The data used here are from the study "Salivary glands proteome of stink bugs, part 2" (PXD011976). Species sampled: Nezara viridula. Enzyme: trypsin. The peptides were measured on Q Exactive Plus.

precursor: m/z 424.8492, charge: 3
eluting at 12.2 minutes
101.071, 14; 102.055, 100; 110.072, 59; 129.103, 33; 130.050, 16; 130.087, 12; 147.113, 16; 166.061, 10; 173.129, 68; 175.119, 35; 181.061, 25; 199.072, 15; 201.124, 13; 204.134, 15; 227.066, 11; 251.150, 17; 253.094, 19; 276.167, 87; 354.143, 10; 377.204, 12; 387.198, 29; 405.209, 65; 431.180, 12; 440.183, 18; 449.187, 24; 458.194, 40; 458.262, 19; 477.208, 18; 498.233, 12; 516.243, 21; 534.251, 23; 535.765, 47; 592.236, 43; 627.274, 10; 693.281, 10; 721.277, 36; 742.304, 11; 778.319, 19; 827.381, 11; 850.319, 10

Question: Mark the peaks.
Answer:
ion	m/z
y1 +R	175.119
y2 +T	276.167
y3 +E	405.209
y4 +E	534.251
y6 +DE	778.319
y7 2+ +H	458.194
y3-H2O	387.198
y4-H2O	516.243
y7-H2O 2+	449.187
b2-H2O	227.066
b4-H2O	477.208
b5-H2O	592.236
b6-H2O	721.277
b7-H2O	850.319
a1	102.055
int(IH)	251.150
int(HD)	253.094
imm. H	110.072

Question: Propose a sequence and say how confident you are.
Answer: EDIHDEEETR
Confidence: confident, 99%

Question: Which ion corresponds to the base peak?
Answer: The peak at m/z 102.055 belongs to a1, i.e. the first residue (E), charge 1+, minus CO.

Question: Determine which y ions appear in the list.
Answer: y1, y2, y3, y4, y6 and y7.

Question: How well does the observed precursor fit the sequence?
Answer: Error -0.6 ppm vs. calculated m/z 424.8495.

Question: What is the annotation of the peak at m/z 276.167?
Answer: m/z 276.167, ion y2, the last 2 residues (TR), charge 1+.